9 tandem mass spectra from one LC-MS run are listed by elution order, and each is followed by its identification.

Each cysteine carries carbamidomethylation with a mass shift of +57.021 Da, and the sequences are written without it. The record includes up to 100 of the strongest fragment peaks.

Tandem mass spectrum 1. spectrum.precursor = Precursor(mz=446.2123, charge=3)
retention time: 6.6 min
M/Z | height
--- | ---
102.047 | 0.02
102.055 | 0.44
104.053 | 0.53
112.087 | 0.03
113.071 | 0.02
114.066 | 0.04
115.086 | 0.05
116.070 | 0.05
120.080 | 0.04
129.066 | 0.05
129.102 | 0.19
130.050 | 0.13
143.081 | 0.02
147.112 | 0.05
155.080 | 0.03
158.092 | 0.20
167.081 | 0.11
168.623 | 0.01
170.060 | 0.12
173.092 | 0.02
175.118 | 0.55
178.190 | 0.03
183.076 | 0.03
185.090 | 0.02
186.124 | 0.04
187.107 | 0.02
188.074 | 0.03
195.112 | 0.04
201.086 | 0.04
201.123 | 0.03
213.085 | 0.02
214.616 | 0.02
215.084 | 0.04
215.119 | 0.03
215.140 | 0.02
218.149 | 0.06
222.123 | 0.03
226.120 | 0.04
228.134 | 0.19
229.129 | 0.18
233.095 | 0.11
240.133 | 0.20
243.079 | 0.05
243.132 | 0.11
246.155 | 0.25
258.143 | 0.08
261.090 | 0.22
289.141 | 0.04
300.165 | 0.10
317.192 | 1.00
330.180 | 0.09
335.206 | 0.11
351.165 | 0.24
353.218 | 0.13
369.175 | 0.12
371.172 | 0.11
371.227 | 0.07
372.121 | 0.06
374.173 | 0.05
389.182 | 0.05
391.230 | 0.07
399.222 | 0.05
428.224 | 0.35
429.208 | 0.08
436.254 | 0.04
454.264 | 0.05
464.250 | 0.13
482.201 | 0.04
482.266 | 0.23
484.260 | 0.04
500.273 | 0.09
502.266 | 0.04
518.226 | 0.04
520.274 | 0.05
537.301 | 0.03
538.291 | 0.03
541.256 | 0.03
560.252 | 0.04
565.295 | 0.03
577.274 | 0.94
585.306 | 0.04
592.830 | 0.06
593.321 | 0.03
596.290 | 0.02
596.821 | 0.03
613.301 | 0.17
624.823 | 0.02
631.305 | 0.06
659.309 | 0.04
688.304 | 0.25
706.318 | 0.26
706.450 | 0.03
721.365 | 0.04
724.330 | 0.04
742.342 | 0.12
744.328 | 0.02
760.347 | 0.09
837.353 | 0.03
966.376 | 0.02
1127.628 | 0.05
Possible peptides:
#1 EKLEMEMEAAR - 99%
Modifications: none
Bonds covered: 8 of 10
Neutral mass: 1335.615 Da
Peak assignments: a1 102.06; Imm-M 104.05; Imm-R-NH3 112.09; int(AA-CO) 115.09; int(AA) 143.08; y1-NH3 158.09; int(EA-CO) 173.09; y1 175.12; int(EA-H2O) 183.08; int(EA) 201.09; y4-H2O++ 214.62; int(LE-CO) 215.14; y2-NH3 229.13; int(EM-CO) 233.10; b2-H2O 240.13; int(EM-H2O) 243.08; int(LE) 243.13; y2 246.16; b2 258.14; int(EM) 261.09; y5++ 289.14; y3-NH3 300.17; y3 317.19; b3-H2O 353.22; b3 371.23; int(LEM) 374.17; y4-H2O 428.22; y4-NH3 429.21; b4 500.27; int(KLEM) 502.27; y5-NH3 560.25; y5 577.27; b5-H2O 613.30; b5 631.31; y6-H2O 688.30; y6 706.32; b6-H2O 742.34; b6 760.35; y7 837.35

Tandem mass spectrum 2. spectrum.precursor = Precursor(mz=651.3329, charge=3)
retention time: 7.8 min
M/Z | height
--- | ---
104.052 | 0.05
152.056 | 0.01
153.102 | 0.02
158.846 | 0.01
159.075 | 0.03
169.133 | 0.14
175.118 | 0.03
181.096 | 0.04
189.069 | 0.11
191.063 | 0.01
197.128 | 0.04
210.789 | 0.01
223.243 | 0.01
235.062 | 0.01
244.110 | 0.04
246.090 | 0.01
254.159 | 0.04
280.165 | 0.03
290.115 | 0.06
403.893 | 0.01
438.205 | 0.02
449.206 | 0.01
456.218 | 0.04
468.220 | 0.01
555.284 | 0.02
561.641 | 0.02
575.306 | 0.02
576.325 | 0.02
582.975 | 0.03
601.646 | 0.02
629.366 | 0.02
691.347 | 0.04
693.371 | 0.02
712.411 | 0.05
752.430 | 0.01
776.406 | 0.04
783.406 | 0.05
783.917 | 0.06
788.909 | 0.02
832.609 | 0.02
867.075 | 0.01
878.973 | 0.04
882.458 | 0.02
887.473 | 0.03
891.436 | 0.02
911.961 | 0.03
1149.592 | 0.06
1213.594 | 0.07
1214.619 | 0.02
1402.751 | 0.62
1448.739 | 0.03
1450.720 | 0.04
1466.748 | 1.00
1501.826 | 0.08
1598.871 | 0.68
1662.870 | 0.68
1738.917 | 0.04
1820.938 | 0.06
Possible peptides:
#1 MGTPVPRPPQDM[+15.9949]GQIGVR - 99%
Modifications: oxidation on M12
Bonds covered: 10 of 17
Neutral mass: 1950.977 Da
Peak assignments: Imm-M 104.05; int(GT) 159.08; int(PV-CO) 169.13; y1 175.12; b2 189.07; int(PV) 197.13; int(PR) 254.16; b3 290.12; int(PRPPQ) 576.33; y6 629.37; int(PRPPQD) 691.35; y7-CH4SO 712.41; y7 776.41; y14++ 783.41; y16++ 882.46; y8 891.44; y11-CH4SO 1149.59; y11 1213.59; y13-CH4SO 1402.75; y13-H2O 1448.74; y13 1466.75; y14-CH4SO 1501.83; y15-CH4SO 1598.87; y15 1662.87; y17 1820.94

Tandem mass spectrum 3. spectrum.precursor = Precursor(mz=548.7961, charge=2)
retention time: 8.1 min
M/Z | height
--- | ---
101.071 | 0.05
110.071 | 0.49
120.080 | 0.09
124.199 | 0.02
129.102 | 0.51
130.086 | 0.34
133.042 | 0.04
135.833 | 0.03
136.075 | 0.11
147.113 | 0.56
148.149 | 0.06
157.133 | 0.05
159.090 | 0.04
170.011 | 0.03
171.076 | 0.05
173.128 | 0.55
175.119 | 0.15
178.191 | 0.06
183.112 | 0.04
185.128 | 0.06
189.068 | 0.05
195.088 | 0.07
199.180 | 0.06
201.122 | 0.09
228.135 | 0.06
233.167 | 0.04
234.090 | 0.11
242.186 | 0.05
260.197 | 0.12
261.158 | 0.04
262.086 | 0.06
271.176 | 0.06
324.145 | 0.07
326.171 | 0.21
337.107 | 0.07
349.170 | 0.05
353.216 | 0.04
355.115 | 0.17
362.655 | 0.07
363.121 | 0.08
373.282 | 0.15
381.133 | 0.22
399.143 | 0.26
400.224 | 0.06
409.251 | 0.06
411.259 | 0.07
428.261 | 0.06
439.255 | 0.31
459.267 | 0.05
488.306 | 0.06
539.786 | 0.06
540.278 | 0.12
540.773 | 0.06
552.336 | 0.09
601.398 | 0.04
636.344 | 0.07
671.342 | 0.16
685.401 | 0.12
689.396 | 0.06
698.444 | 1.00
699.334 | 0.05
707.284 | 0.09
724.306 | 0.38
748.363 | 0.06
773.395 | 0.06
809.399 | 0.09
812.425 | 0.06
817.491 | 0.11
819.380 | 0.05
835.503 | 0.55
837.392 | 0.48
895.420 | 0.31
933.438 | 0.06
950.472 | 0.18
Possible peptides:
#1 M[+15.9949]NHPDLLIK - 95%
Modifications: oxidation on M1
Bonds covered: 6 of 8
Neutral mass: 1095.578 Da
Peak assignments: Imm-H 110.07; y1-H2O 129.10; y1-NH3 130.09; y1 147.11; a2 234.09; y2-H2O 242.19; y2 260.20; b2 262.09; int(PDL) 326.17; b6++ 362.66; y3 373.28; b3-H2O 381.13; b3 399.14; y7-H2O++ 409.25; int(PDLL) 439.26; precursor-H2O++ 539.79; precursor-NH3++ 540.28; int(PDLLI) 552.34; y5 601.40; y6 698.44; b6-NH3 707.28; b6 724.31; b7-CH4SO 773.40; a7 809.40; y7-H2O 817.49; b7-H2O 819.38; y7 835.50; b7 837.39; b8-NH3 933.44; b8 950.47

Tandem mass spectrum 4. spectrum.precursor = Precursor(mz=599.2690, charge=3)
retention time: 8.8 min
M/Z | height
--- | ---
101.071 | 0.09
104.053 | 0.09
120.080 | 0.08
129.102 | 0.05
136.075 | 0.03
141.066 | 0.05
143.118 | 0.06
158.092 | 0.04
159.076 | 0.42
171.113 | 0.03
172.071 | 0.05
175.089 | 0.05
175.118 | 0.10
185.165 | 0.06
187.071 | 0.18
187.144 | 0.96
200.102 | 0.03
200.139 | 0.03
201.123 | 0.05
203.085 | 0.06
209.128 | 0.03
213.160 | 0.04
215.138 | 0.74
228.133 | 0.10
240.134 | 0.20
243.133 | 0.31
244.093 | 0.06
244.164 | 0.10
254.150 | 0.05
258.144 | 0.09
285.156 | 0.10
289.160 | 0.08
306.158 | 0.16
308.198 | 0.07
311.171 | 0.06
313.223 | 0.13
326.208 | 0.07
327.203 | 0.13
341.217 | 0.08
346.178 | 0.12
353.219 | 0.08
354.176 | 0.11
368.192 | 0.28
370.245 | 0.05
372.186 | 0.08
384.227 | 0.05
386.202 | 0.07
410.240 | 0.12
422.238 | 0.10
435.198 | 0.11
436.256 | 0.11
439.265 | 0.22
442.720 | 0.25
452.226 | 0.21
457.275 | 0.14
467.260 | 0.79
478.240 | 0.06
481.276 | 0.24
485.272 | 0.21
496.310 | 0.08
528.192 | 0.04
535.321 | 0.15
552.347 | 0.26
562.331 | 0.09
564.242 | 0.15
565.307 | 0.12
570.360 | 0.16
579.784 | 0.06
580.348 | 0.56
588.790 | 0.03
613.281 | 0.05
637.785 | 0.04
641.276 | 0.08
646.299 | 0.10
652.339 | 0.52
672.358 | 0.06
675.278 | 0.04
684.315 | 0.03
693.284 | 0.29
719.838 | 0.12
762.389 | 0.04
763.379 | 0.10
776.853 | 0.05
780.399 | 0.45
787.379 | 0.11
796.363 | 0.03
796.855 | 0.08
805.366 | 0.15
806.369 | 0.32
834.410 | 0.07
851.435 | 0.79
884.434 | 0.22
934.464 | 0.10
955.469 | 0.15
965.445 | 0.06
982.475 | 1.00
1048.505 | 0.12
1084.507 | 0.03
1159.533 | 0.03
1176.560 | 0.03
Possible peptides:
#1 DAGNFDQNKLEEEMR - 99%
Modifications: none
Bonds covered: 13 of 14
Neutral mass: 1794.785 Da
Peak assignments: Imm-Q 101.07; Imm-M 104.05; Imm-F 120.08; y1-NH3 158.09; a2 159.08; y1 175.12; b2 187.07; b3 244.09; y2 306.16; y3 435.20; y4 564.24; y9-H2O++ 579.78; y9++ 588.79; y10-NH3++ 637.79; y10++ 646.30; y5-H2O 675.28; y5 693.28; y11++ 719.84; y12++ 776.85; y13-H2O++ 796.36; y13-NH3++ 796.86; y13++ 805.37; y6 806.37; y7 934.46; y8 1048.51; y9-NH3 1159.53; y9 1176.56

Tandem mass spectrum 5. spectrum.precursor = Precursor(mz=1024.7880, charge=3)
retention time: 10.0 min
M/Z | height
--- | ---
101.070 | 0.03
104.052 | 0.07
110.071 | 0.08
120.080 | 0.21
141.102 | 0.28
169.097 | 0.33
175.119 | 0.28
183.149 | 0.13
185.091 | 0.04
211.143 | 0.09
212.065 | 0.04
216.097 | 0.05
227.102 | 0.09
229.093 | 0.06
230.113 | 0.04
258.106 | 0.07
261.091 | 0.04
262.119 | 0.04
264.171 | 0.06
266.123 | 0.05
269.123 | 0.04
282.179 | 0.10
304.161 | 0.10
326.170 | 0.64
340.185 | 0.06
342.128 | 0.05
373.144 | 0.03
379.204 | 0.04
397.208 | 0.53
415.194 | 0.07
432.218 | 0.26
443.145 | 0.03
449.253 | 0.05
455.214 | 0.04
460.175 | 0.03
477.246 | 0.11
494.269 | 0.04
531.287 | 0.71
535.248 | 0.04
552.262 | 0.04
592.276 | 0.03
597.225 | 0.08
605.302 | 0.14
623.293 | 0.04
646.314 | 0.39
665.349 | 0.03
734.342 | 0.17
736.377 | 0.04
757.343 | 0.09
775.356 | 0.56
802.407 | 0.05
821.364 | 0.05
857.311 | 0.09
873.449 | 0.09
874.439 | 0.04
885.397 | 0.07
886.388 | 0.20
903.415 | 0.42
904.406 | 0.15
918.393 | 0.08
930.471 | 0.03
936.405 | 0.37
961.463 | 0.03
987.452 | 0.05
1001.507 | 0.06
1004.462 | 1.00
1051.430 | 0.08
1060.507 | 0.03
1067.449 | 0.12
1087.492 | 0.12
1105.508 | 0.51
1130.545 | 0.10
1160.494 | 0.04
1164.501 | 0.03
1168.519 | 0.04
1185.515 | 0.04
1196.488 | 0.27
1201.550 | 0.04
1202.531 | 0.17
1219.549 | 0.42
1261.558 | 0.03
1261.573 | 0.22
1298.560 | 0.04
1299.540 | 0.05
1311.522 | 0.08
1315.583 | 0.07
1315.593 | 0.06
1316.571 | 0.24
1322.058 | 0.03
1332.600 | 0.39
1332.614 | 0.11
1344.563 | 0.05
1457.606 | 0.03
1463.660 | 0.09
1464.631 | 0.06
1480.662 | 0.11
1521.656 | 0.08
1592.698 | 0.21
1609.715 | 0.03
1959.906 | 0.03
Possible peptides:
#1 APLDPELHQESDMEFNNTTQEDVQER - 99%
Modifications: none
Bonds covered: 20 of 25
Neutral mass: 3071.342 Da
Peak assignments: Imm-Q 101.07; Imm-M 104.05; Imm-H 110.07; Imm-F 120.08; a2 141.10; b2 169.10; y1 175.12; int(PL-CO) 183.15; int(PL) 211.14; int(NT) 216.10; int(PE) 227.10; int(NN) 229.09; int(TQ) 230.11; int(QE) 258.11; int(ME) 261.09; int(FN) 262.12; b3-H2O 264.17; int(HQ) 266.12; b3 282.18; y2 304.16; int(PLD) 326.17; int(PEL) 340.19; int(DPE) 342.13; b4 397.21; y3-NH3 415.19; y3 432.22; int(LDPE) 455.21; int(PELH) 477.25; y4 531.29; int(PLDPE) 552.26; int(PELHQ) 605.30; y5 646.31; int(PLDPEL) 665.35; int(PELHQE) 734.34; b7 736.38; y6-H2O 757.34; y6 775.36; b8 873.45; y7-H2O 885.40; y7-NH3 886.39; y7 903.42; b16-H2O++ 918.39; b9 1001.51; y8 1004.46; y9-H2O 1087.49; y9 1105.51; b10 1130.55; y10-H2O 1201.55; y10-NH3 1202.53; y10 1219.55; b12-NH3 1315.58; y11-NH3 1316.57; b12 1332.60; b13 1463.66; y12 1480.66; b14 1592.70; y13 1609.72

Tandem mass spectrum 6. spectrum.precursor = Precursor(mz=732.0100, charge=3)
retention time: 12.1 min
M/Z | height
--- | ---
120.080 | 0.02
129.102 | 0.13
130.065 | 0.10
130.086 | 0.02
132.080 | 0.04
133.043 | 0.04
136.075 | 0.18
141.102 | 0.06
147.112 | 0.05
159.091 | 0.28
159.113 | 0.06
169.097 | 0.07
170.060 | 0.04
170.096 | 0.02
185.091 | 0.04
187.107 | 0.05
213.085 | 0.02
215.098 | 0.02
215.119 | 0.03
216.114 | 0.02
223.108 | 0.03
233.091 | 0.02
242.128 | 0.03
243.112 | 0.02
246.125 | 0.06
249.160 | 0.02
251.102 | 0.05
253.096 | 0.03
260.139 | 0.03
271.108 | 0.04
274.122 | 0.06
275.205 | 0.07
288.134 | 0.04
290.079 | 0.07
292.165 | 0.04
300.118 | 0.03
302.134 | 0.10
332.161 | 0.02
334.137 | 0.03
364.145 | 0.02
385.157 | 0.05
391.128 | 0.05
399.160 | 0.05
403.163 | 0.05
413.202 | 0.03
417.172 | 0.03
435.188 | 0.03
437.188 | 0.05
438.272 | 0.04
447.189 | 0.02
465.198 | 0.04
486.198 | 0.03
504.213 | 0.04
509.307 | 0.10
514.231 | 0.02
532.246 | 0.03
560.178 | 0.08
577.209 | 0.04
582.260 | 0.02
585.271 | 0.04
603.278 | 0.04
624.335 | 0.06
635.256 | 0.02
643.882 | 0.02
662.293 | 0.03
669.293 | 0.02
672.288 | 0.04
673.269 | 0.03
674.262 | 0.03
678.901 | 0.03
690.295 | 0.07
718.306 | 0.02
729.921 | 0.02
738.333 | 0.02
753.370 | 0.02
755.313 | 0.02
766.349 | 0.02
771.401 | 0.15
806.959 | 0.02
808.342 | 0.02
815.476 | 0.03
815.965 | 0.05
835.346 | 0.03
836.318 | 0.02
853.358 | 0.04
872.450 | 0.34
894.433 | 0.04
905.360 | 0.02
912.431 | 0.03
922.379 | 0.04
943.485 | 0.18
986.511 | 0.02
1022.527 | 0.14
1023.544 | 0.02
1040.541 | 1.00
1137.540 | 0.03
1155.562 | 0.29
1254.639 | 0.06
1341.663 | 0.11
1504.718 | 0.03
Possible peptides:
#1 WTECLYSVDPATFDAYKK - 99%
Modifications: only the fixed ones
Bonds covered: 16 of 17
Neutral mass: 2193.008 Da
Peak assignments: Imm-F 120.08; y1-H2O 129.10; y1-NH3 130.09; Imm-C(cam) 133.04; Imm-Y 136.08; int(PA-CO) 141.10; y1 147.11; Imm-W 159.09; int(SV-CO) 159.11; int(PA) 169.10; int(DP-CO) 185.09; int(SV) 187.11; int(DP) 213.09; int(YS-CO) 223.11; int(YS-H2O) 233.09; int(CL-CO) 246.13; int(YS) 251.10; a2 260.14; int(CL) 274.12; y2 275.21; b2 288.13; int(EC) 290.08; int(YK) 292.17; int(SVD) 302.13; int(FDA) 334.14; int(TEC) 391.13; b3-H2O 399.16; int(ECL) 403.16; b3 417.17; int(ATFD) 435.19; int(CLY) 437.19; y3 438.27; int(YSVD) 465.20; int(TECL) 504.21; y4 509.31; b4 577.21; int(PATFDA) 603.28; y5 624.34; a5 662.29; b5-H2O 672.29; b5 690.30; y6 771.40; b6-H2O 835.35; b6 853.36; y7 872.45; b7-H2O 922.38; y8 943.49; y9-H2O 1022.53; y9 1040.54; y10-H2O 1137.54; y10 1155.56; y11 1254.64; y12 1341.66; y13 1504.72

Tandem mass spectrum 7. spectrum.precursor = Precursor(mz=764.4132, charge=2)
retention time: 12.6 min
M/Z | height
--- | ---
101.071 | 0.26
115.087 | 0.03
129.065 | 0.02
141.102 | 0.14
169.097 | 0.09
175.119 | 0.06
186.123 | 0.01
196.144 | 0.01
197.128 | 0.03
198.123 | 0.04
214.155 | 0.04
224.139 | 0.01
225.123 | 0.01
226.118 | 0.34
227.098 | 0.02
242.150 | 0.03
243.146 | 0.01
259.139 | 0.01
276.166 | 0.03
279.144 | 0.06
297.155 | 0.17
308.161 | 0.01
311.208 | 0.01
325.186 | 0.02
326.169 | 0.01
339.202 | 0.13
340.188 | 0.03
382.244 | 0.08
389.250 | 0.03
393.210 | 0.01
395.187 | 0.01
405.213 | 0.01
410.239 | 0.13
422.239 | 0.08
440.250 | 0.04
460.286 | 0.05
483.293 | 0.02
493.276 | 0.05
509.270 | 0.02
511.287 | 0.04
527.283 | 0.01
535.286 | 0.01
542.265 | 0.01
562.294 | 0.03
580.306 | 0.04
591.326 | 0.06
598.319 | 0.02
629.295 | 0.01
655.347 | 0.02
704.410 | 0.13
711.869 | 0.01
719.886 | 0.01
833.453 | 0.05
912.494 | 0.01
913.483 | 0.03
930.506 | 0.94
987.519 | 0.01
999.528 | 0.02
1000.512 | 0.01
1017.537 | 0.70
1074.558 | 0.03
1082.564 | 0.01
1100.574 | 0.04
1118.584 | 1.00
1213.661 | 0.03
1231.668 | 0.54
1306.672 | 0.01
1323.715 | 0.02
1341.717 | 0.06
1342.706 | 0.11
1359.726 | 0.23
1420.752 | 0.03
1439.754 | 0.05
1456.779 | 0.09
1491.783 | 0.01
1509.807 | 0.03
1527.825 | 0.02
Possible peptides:
#1 APQLTSPELMALTR - 99%
Modifications: none
Bonds covered: 13 of 13
Neutral mass: 1526.812 Da
Peak assignments: Imm-Q 101.07; a2 141.10; b2 169.10; y1 175.12; int(PQ-CO) 198.12; int(QL-CO) 214.16; int(PQ) 226.12; int(QL) 242.15; y2-NH3 259.14; y2 276.17; b3-H2O 279.14; b3 297.16; int(PQL) 339.20; int(PEL) 340.19; a4 382.24; y3 389.25; b4-NH3 393.21; b4 410.24; int(PQLT) 440.25; y4 460.29; a5 483.29; b5-H2O 493.28; y9++ 509.27; b5 511.29; int(PQLTS) 527.28; int(PELMA) 542.27; b6-H2O 580.31; y5 591.33; b6 598.32; int(PELMAL) 655.35; y6 704.41; y13-H2O++ 719.89; y7 833.45; y8-H2O 912.49; y8-NH3 913.48; y8 930.51; y9-H2O 999.53; y9-NH3 1000.51; y9 1017.54; y10-H2O 1100.57; y10 1118.58; y11-H2O 1213.66; y11 1231.67; y12-H2O 1341.72; y12-NH3 1342.71; y12 1359.73; y13-NH3 1439.75; y13 1456.78; precursor 1527.83

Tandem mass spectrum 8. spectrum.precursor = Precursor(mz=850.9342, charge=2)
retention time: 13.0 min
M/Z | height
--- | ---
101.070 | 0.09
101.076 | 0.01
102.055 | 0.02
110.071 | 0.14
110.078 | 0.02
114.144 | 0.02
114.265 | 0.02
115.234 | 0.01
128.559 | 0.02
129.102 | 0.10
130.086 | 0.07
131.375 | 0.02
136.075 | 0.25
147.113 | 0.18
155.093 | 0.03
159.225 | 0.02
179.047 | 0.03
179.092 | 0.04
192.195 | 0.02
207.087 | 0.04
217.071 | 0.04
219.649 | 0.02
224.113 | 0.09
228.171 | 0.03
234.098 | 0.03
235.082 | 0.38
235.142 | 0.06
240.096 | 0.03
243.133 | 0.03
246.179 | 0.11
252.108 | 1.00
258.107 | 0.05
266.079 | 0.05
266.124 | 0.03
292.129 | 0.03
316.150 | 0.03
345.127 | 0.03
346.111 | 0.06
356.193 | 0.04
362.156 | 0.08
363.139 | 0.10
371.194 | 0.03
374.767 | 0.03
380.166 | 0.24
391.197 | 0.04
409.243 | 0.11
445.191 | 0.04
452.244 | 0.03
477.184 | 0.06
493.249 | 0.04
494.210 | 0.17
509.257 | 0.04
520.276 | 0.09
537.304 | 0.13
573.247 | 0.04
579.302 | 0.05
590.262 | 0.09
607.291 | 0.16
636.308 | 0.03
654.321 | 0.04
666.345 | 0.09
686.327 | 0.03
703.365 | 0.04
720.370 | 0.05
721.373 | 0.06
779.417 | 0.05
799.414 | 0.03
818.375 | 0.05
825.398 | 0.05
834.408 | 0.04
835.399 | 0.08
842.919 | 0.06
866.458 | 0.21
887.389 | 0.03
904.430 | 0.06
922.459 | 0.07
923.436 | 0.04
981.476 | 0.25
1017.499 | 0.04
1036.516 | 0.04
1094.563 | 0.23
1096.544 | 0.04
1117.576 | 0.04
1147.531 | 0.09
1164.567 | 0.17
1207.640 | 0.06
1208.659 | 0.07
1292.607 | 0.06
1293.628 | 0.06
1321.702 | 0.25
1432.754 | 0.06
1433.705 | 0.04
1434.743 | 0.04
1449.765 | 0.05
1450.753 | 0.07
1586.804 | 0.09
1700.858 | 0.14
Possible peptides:
#1 NHQNLLDSLEQYVK - 99%
Modifications: none
Bonds covered: 13 of 13
Neutral mass: 1699.854 Da
Peak assignments: Imm-Q 101.07; Imm-E 102.06; Imm-H 110.07; y1-H2O 129.10; y1-NH3 130.09; Imm-Y 136.08; y1 147.11; a2 224.11; y2-H2O 228.17; b2-H2O 234.10; b2-NH3 235.08; int(EQ-H2O) 240.10; int(LE) 243.13; y2 246.18; b2 252.11; int(EQ) 258.11; int(HQ) 266.12; int(QY) 292.13; int(LDS) 316.15; int(QNL) 356.19; b3-H2O 362.16; b3-NH3 363.14; b3 380.17; int(QYV) 391.20; y3 409.24; int(DSLE) 445.19; b4-NH3 477.18; int(HQNL) 493.25; b4 494.21; b9-H2O++ 509.26; y4-NH3 520.28; y4 537.30; b5-NH3 590.26; b5 607.29; y5 666.35; b6-NH3 703.37; b6 720.37; y6 779.42; b7-NH3 818.38; b7 835.40; y7 866.46; b8-H2O 904.43; y8 981.48; b9-H2O 1017.50; y9 1094.56; b10-NH3 1147.53; b10 1164.57; y10 1207.64; b11 1292.61; y11 1321.70; y12-NH3 1432.75; y12 1449.77; y13 1586.80; precursor 1700.86

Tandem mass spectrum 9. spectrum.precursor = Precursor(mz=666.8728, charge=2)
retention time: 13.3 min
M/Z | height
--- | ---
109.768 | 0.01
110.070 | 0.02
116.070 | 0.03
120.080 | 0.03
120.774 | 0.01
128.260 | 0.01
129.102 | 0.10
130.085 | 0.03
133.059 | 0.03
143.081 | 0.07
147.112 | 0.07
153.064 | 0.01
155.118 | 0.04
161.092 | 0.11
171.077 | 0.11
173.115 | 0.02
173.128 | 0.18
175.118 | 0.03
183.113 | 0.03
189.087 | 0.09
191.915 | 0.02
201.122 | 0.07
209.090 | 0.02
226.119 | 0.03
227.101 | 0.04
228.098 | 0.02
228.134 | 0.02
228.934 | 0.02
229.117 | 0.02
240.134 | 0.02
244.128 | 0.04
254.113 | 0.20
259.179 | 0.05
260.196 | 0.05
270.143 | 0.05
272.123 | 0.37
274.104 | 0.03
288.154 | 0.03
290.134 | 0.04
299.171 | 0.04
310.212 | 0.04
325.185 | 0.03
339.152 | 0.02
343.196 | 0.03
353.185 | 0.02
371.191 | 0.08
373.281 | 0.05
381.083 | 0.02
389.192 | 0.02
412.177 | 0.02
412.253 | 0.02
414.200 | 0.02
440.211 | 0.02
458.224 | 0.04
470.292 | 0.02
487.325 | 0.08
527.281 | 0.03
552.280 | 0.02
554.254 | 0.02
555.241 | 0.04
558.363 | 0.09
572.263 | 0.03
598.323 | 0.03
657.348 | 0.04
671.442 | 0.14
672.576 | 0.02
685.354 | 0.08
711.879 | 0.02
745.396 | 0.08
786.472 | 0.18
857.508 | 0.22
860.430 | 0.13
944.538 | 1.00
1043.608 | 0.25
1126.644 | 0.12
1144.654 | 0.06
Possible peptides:
#1 TSTVSADLANLLK - 99%
Modifications: none
Bonds covered: 11 of 12
Neutral mass: 1331.731 Da
Peak assignments: y1-H2O 129.10; y1-NH3 130.09; y1 147.11; a2 161.09; b2-H2O 171.08; int(TV-CO) 173.13; int(TV-H2O) 183.11; b2 189.09; int(TV) 201.12; int(NL) 228.13; int(DL) 229.12; y2 260.20; int(STV-H2O) 270.14; b3-H2O 272.12; int(SAD) 274.10; int(STV) 288.15; b3 290.13; int(LAN) 299.17; b4-H2O 371.19; y3 373.28; int(LANL) 412.25; int(DLAN) 414.20; b5-H2O 458.22; y4-NH3 470.29; y4 487.33; y5 558.36; y6 671.44; y7 786.47; y8 857.51; y9 944.54; y10 1043.61; y11-H2O 1126.64; y11 1144.65

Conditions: Deep-scale proteomes of cell line models used in SARS-CoV-2 research (Calu-3, Caco-2, ACE2-transfected A549, Vero E6) and proteome changes upon viral infection of Vero E6 cells, reanalysed here. Digested with trypsin. The mass spectrometer used for acquisition was Orbitrap Fusion Lumos.